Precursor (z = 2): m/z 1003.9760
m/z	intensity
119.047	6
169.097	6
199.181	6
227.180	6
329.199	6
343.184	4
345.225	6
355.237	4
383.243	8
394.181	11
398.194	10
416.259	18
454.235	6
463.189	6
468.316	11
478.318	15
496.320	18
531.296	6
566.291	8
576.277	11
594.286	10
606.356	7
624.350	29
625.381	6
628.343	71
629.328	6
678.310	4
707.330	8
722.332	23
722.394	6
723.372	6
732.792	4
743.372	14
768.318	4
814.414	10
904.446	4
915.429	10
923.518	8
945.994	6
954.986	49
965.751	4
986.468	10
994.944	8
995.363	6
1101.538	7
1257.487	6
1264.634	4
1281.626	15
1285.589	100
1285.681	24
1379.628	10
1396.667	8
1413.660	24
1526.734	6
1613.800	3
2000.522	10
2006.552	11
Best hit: ILS[+79.9663]SIQPSDATADPDAGLR
Confidence: 75%
Alternative assignments: ILSS[+79.9663]IQPSDATADPDAGLR - 20%
Neutral mass: 2005.937 Da
Interpreted peaks, taking the likeliest candidate: 199.181 a2; 227.180 b2; 345.225 y3; 394.181 b3; 416.259 y4; 454.235 internal PDAGL; 463.189 b4-H2O; 496.320 b5-H3PO4; 531.296 y5; 576.277 b5-H2O; 594.286 b5; 628.343 y6; 707.330 y14^2; 743.372 y7; 814.414 y8; 954.986 p-H3PO4^2; 1101.538 y11; 1281.626 b13-H3PO4; 1285.589 y13; 1379.628 b13; 1413.660 y14; 1526.734 y15; 1613.800 y16

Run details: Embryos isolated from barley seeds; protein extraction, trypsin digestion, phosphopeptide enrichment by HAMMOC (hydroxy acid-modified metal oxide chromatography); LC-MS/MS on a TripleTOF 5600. Sample details: organism: Hordeum vulgare; material: seed embryo; extract: phosphopeptide enrichment (HAMMOC). Protein digestion was performed with trypsin. Spectra were acquired on TripleTOF 5600.